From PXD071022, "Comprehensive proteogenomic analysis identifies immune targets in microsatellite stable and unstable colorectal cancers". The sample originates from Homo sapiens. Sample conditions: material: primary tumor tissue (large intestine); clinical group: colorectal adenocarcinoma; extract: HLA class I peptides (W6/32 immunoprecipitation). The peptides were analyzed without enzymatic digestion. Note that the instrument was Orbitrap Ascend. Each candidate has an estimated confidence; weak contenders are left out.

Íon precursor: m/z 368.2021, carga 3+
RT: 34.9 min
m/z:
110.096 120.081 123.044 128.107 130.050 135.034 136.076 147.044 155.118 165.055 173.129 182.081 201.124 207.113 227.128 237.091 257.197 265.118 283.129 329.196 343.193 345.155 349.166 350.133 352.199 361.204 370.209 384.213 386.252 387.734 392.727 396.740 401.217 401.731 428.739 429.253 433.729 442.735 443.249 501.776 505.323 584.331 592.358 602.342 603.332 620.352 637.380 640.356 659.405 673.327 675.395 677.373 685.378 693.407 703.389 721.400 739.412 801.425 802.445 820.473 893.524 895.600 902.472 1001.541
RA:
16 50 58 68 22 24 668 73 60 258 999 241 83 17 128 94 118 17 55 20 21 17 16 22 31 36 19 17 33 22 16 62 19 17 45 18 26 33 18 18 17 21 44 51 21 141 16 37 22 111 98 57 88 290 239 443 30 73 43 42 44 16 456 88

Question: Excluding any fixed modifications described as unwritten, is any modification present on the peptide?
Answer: No modification to report.

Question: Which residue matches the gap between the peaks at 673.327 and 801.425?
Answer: The observed gap, 128.098, agrees with the residue mass of lysine (K), 128.095.

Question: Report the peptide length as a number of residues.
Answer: It contains 9 residues.

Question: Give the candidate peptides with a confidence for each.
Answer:
1. TVTKRFSTY 0.99

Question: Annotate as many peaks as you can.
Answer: y(1)+ 182.08, y(2)+ 283.13, y(5)+ 673.33, y(6)+ 801.43, y(6)++ 401.22, y(7)+ 902.47, y(8)+ 1001.54, b(2)+ 201.12, b(7)+ 820.47, y(2)-H2O+ 265.12, y(7)-H2O++ 442.74, b(7)-H2O++ 401.73, a(2)+ 173.13, internal TKR 386.25, imm. F 120.08, imm. Y 136.08

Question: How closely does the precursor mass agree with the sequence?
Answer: m/z calculated: 368.2012. Resulting error: +2.4 ppm.